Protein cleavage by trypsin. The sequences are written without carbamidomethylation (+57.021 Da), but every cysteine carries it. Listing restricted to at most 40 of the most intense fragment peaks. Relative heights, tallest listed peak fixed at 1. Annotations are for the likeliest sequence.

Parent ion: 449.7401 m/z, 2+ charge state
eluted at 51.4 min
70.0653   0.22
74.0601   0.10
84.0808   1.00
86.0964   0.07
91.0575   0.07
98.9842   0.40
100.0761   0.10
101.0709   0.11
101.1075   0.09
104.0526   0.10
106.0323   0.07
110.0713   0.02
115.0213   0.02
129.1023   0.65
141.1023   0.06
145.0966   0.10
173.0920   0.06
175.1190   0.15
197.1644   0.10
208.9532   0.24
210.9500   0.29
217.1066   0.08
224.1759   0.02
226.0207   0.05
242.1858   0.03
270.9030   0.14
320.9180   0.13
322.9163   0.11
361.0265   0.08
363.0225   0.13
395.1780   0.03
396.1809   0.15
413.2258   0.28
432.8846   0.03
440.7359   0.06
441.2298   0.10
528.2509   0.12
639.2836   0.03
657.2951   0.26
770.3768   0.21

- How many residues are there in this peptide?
  7 residues long.

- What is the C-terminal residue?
  Residue: arginine (R).

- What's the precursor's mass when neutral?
  897.466 Da; that is (m/z − 1.00728) times 2.

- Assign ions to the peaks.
  y_1 at 175.1190, y_3 at 413.2258, y_4 at 528.2509, y_5 at 657.2951, y_6 at 770.3768, b_2 at 242.1858, y_5-H2O at 639.2836, b_2-H2O at 224.1759, a_1 at 101.1075, parent-H2O^2+ at 440.7359, parent-NH3^2+ at 441.2298, imm(T) at 74.0601, imm(K-NH3) at 84.0808, imm(L/I) at 86.0964, imm(H) at 110.0713

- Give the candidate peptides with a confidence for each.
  {"KLEDHTR": 0.99}